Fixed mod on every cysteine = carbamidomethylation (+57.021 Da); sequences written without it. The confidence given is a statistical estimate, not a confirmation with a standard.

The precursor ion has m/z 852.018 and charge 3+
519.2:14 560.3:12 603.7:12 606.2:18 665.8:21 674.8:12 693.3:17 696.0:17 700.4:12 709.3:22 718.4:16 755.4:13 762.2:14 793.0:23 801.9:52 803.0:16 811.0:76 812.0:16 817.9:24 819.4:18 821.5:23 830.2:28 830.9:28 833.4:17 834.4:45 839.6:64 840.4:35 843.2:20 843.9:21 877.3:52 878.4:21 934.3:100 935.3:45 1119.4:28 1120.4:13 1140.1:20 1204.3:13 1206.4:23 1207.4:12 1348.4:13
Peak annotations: 519.2 (y5); 606.2 (y6 +S); 693.3 (y7 +S); 877.3 (y9 +PS); 934.3 (y10 +G); 1119.4 (y12 +GQ); 560.3 (y12++); 1206.4 (y13 +S); 817.9 (y19++); 762.2 (b8); 1348.4 (b16); 674.8 (b16++); 718.4 (b17++ +S); 811.0 (b19++ +GQ); 839.6 (b20++ +G); 1140.1 (b27++); 665.8 (b16-H2O++); 709.3 (b17-H2O++); 801.9 (b19-H2O++); 878.4 (y9 M+1); 935.3 (y10 M+1); 1120.4 (y12 M+1); 1207.4 (y13 M+1)
Match: SKDGSGDDGTGGEGGASGQGPSSSGGEEK
Reliability: very likely
Calculated monoisotopic mass: 2553.0335 Da

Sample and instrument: This one is from Magallana gigas. Conditions of this sample: material: gill mitochondria; extract: phosphoprotein-enriched mitochondrial proteins. Enzyme: trypsin. Fragment m/z values are accurate only to about 0.5.